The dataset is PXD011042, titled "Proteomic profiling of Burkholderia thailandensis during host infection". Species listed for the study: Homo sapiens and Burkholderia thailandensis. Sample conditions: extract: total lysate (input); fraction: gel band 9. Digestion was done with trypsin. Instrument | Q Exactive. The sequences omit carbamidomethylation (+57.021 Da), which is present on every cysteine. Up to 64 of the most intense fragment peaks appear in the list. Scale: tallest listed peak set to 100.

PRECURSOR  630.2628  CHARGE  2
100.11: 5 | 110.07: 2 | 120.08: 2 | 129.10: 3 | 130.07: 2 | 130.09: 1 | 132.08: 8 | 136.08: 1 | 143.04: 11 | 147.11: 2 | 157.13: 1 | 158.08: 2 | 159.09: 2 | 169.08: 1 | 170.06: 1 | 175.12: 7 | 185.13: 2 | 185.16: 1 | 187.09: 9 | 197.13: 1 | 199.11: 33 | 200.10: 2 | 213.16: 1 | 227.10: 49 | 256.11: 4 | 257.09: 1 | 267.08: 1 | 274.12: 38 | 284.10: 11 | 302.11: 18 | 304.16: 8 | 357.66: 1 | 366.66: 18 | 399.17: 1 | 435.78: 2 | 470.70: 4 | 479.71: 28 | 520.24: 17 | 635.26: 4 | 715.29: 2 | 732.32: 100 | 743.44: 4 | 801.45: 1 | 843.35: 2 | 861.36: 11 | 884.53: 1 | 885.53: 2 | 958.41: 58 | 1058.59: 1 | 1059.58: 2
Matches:
#1 DWPEPDSEER (0.99)
Elemental formula: C53H74N14O22
Monoisotopic mass: 1258.5102 Da
Mass error: +0.7 ppm
Matched intensity: 84%
Bond coverage: 7 of 9
Protein match: CBS domain protein (C7S16_0358, A0AAW9D3Q0)
Position in protein: 140-149
Organism: Burkholderia thailandensis
Measured neutral mass: 1258.511 Da
Assignments:
100.11: 5 ? | 110.07: 2 ? | 120.08: 2 ? | 129.10: 3 ? | 130.07: 2 ? | 130.09: 1 ? | 132.08: 8 ? | 136.08: 1 ? | 143.04: 11 ? | 147.11: 2 ? | 157.13: 1 ? | 158.08: 2 ? | 159.09: 2 imm W | 169.08: 1 ? | 170.06: 1 ? | 175.12: 7 y_1 | 185.13: 2 ? | 185.16: 1 ? | 187.09: 9 ? | 197.13: 1 ? | 199.11: 33 int. PE-CO | 200.10: 2 ? | 213.16: 1 ? | 227.10: 49 int. PE | 256.11: 4 ? | 257.09: 1 ? | 267.08: 1 ? | 274.12: 38 a_2 | 284.10: 11 b_2-H2O | 302.11: 18 b_2 | 304.16: 8 y_2 | 357.66: 1 y_6-H2O^2+ | 366.66: 18 y_6^2+ | 399.17: 1 b_3 | 435.78: 2 ? | 470.70: 4 y_8-H2O^2+ | 479.71: 28 y_8^2+ | 520.24: 17 y_4 | 635.26: 4 y_5 | 715.29: 2 y_6-NH3 | 732.32: 100 y_6 | 743.44: 4 ? | 801.45: 1 ? | 843.35: 2 y_7-H2O | 861.36: 11 y_7 | 884.53: 1 ? | 885.53: 2 ? | 958.41: 58 y_8 | 1058.59: 1 ? | 1059.58: 2 ?